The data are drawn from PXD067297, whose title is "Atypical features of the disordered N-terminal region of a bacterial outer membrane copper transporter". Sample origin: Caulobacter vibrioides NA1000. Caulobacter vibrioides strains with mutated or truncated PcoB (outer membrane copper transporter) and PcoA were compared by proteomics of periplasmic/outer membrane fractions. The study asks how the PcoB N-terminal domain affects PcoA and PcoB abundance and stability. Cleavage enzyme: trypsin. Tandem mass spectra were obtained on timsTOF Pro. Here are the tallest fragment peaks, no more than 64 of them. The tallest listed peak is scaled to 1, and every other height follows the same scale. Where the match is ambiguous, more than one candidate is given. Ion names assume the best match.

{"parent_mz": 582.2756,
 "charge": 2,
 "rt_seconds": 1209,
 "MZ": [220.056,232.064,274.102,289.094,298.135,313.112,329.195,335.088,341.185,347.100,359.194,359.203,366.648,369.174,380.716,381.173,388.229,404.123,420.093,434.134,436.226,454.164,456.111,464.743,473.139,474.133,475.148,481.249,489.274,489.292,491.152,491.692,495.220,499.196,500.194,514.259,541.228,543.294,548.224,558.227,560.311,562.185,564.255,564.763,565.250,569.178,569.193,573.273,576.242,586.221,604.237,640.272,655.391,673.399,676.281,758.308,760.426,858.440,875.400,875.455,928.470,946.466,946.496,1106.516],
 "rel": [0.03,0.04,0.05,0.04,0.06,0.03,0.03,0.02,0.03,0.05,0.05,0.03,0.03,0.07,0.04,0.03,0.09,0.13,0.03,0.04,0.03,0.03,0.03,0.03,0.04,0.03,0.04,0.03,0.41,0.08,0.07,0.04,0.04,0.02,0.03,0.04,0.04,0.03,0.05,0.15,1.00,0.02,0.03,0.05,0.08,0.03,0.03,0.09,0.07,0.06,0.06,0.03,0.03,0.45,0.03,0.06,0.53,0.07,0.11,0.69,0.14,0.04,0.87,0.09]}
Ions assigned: 388.229 (y_3), 489.274 (y_4), 560.311 (y_5), 673.399 (y_6), 760.426 (y_7), 380.716 (y_7(2+)), 875.455 (y_8), 946.496 (y_9), 1106.516 (y_10), 289.094 (b_3), 404.123 (b_4), 491.152 (b_5), 604.237 (b_6), 875.400 (b_9), 543.294 (y_5-NH3), 655.391 (y_6-H2O), 858.440 (y_8-NH3), 928.470 (y_9-H2O), 464.743 (y_9-H2O(2+)), 473.139 (b_5-H2O), 586.221 (b_6-H2O), 758.308 (b_8-H2O), 576.242 (a_6), 573.273 (precursor-H2O(2+)), 274.102 (int. ADS), 347.100 (int. C[+57.0215]AD), 434.134 (int. C[+57.0215]ADS)
Interpretation: GC[+57.0215]ADSLATVNR 99%
Modifications: carbamidomethylation on C2
Calculated monoisotopic mass: 1162.5401 Da
Precursor error: -2.9 ppm
Intensity explained: 78%
Cleavages seen: 9 of 10
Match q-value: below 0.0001
Species: Caulobacter vibrioides
Neutral mass: 1162.537 Da
Termini: one end was not made by the enzyme